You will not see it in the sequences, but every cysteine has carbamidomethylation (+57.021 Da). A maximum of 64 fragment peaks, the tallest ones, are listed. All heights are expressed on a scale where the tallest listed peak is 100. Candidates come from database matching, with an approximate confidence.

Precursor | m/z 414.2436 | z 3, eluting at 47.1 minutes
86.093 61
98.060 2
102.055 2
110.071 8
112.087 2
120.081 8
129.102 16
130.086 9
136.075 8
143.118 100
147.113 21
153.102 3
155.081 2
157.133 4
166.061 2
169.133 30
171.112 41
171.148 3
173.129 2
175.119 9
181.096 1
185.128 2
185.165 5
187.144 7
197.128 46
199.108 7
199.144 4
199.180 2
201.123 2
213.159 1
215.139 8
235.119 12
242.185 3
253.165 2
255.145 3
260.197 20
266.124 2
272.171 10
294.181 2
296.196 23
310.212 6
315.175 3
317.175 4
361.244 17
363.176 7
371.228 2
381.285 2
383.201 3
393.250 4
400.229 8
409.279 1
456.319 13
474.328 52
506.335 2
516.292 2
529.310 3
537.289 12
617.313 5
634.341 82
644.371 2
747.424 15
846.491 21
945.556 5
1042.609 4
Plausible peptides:
#1 TPPVVIPHQPR: 0.99
Modified residues: none
Theoretical neutral mass: 1239.7088 Da
Precursor mass error: +0.1 ppm
Share of listed intensity explained: 37%
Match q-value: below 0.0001
Residues the ladder does not order: T1-P2
Fragment annotation:
| m/z | ion |
|---|---|
| 110.071 | Imm-H |
| 112.087 | Imm-R-NH3 |
| 171.112 | a2 |
| 175.119 | y1 |
| 181.096 | b2-H2O |
| 199.108 | b2 |
| 255.145 | y2-NH3 |
| 272.171 | y2 |
| 294.181 | internal-PPV |
| 296.196 | internal-PVV |
| 310.212 | internal-VIP |
| 363.176 | internal-PHQ |
| 383.201 | y3-NH3 |
| 393.250 | internal-PPVV |
| 400.229 | y3 |
| 409.279 | internal-PVVI |
| 506.335 | internal-PPVVI |
| 537.289 | y4 |
| 617.313 | y5-NH3 |
| 634.341 | y5 |
| 747.424 | y6 |
| 846.491 | y7 |
| 945.556 | y8 |
| 1042.609 | y9 |

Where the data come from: The sample was taken from Schistosoma mansoni. Experimental condition: material: male posterior third (back end); time: adult, 45 days after mouse infection; sex: male. Protein cleavage by trypsin.